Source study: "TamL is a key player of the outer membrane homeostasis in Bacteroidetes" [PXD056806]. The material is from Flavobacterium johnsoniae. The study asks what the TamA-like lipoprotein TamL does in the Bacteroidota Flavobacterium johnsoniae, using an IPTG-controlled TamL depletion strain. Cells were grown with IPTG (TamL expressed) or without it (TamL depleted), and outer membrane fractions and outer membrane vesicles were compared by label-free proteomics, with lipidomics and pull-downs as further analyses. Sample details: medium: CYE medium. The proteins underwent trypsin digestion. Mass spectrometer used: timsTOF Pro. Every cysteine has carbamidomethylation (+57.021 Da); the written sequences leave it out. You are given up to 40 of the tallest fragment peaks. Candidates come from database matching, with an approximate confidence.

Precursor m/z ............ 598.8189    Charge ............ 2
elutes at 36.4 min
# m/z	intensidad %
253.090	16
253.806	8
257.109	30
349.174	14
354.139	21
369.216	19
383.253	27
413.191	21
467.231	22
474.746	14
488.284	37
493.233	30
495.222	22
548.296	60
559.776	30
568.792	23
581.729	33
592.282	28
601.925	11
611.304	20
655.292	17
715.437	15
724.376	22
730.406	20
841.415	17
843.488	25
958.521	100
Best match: THDIEIVVDR - 0.99
PTMs: none
Precursor mass error: +3.0 ppm
Explained intensity: 44%
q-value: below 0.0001
Order not shown by the fragments: E5-I6, V7-R10
Matched peaks:
* 958.521 = y8
* 548.296 = y9++
* 488.284 = y4
* 843.488 = y7
* 467.231 = b4
* 495.222 = internal HDIE
* 354.139 = b3
* 730.406 = y6